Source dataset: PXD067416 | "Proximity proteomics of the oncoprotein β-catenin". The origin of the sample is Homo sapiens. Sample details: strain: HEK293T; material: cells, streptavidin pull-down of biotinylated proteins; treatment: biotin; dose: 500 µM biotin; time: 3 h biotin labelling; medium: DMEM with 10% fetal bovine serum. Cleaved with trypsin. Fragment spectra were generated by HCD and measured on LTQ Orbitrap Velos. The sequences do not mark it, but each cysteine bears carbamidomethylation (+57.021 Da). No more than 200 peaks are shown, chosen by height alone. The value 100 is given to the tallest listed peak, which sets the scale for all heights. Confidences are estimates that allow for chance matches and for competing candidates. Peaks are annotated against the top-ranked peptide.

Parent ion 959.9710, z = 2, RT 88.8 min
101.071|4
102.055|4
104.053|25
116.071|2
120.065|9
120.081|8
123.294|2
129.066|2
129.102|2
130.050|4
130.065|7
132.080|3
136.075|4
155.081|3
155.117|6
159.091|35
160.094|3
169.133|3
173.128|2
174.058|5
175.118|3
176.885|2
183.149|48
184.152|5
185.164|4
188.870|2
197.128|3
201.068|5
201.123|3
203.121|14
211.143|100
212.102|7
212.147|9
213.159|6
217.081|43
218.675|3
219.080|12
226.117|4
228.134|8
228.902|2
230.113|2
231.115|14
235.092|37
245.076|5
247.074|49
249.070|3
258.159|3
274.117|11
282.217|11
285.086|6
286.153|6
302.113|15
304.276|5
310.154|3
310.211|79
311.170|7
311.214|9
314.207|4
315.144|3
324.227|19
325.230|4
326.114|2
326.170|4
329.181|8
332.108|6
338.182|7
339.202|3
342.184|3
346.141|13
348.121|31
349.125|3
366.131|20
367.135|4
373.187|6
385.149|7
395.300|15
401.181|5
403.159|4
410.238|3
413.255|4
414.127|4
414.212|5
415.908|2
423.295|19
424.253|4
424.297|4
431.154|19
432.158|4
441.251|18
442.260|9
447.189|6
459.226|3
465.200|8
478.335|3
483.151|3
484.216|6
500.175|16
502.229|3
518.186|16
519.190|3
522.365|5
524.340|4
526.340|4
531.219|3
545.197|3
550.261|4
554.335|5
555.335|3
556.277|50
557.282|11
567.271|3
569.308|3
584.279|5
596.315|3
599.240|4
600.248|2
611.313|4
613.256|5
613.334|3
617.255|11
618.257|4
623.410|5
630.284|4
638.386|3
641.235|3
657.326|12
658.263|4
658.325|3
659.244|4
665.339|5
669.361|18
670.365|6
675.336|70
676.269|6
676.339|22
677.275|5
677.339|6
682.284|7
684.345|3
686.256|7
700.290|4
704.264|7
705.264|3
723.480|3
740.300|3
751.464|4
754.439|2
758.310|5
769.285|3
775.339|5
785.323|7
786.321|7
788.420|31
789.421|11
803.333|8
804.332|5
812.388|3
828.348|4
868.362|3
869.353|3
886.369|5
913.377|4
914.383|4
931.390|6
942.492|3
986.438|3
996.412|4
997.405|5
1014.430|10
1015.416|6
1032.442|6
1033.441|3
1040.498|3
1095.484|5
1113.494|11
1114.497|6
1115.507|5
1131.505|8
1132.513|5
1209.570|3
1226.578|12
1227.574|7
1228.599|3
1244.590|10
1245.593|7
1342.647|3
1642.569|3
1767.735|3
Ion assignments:
120.065: y1
235.092: y2
366.131: y3
465.200: y4
675.336: y6
788.420: y7
302.113: b2
431.154: b3
518.186: b4
704.264: b5
803.333: b6
931.390: b7
1032.442: b8
1131.505: b9
1244.590: b10
102.055: y1-H2O
217.081: y2-H2O
348.121: y3-H2O
447.189: y4-H2O
657.326: y6-H2O
500.175: b4-H2O
686.256: b5-H2O
785.323: b6-H2O
913.377: b7-H2O
1014.430: b8-H2O
1015.416: b8-NH3
1113.494: b9-H2O
1226.578: b10-H2O
274.117: a2
403.159: a3
676.269: a5
775.339: a6
173.128: internal-TV-CO
183.149: internal-LP-CO
185.164: internal-VL-CO
201.123: internal-TV
203.121: internal-VM-CO
211.143: internal-LP
212.102: internal-QT-H2O
213.159: internal-VL
219.080: internal-MD-CO
228.134: internal-VQ
230.113: internal-QT
231.115: internal-VM
245.076: internal-DE
247.074: internal-MD
258.159: internal-WV-CO
286.153: internal-WV
310.211: internal-VLP
311.170: internal-VQT-H2O
314.207: internal-TVL
324.227: internal-LPL
329.181: internal-VQT
332.108: internal-DES
346.141: internal-VMD
373.187: internal-SWV
414.212: internal-WVQ
423.295: internal-VLPL
441.251: internal-PLVM
459.226: internal-LVMD
502.229: internal-ESWV
556.277: internal-PLVMD
101.071: immonium Q
104.053: immonium M
159.091: immonium W
160.094: immonium W+i
184.152: internal-LP-CO+i
212.147: internal-LP+i
311.214: internal-VLP+i
325.230: internal-LPL+i
349.125: y3-H2O+i
367.135: y3+i
424.297: internal-VLPL+i
432.158: b3+i
519.190: b4+i
557.282: internal-PLVMD+i
658.325: y6-H2O+i
676.339: y6+i
677.275: a5+i
677.339: y6+2i
705.264: b5+i
786.321: b6-H2O+i
789.421: y7+i
804.332: b6+i
914.383: b7-H2O+i
1033.441: b8+i
1114.497: b9-H2O+i
1115.507: b9-H2O+2i
1132.513: b9+i
1227.574: b10-H2O+i
1245.593: b10+i
Rank 1: WDESWVQTVLPLVMDT (99%)
Calculated monoisotopic mass: 1917.9183 Da | Error: +4.8 ppm | Matched intensity: 75% | Cleavages seen: 13 of 15 | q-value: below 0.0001 | Protein: Chitobiosyldiphosphodolichol beta-mannosyltransferase (ALG1, Q9BT22) | Position in protein: 449-464 | Organism: Homo sapiens | Precursor neutral mass: 1917.927 Da